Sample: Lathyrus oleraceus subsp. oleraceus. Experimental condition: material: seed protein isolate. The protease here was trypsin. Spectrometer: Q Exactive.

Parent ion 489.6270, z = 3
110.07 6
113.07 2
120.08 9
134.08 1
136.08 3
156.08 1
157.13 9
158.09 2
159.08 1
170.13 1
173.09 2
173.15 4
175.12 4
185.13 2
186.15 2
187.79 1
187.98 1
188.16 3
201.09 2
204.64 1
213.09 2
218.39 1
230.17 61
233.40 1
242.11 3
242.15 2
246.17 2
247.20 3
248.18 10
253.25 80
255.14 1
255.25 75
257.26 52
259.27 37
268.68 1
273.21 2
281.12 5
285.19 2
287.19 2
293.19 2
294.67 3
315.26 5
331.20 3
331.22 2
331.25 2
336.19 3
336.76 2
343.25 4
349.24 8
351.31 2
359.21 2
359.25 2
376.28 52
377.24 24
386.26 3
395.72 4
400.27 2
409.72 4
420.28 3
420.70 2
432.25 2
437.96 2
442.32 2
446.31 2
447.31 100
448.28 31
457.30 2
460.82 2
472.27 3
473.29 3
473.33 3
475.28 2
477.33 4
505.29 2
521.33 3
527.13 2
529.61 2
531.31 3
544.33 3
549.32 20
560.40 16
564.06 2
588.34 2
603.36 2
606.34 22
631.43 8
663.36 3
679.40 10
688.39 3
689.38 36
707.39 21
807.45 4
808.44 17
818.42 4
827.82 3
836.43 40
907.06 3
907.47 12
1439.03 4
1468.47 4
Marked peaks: y2 (447.31); tag ion (230.17); y1 (376.28); b6 (836.43); b5-H2O (689.38); b2 (448.28); b1 (377.24); b4 (606.34); b5 (707.39); b3 (549.32); a6 (808.44); y3 (560.40); b7 (907.47); a5 (679.40); int AI-CO (157.13); F immonium (120.08); a1 (349.24); y4 (631.43); b6-H2O (818.42); b3-H2O (531.31); a3 (521.33); a2 (420.28); int AI (185.13); y1-NH3 (359.25); int AT (173.09); b4-H2O (588.34); int EA (201.09); int TG (159.08)
Proposed peptides:
1. (tmt)-FATGTEAIAK(tmt) [0.99]
Calculated monoisotopic mass: 1465.8546 Da
Precursor mass error: +3.1 ppm
Intensity explained: 55%
Protein: Phosphoglycerate kinase (KIW84_010283, A0A9D5B9J8)
Order taken from the database: none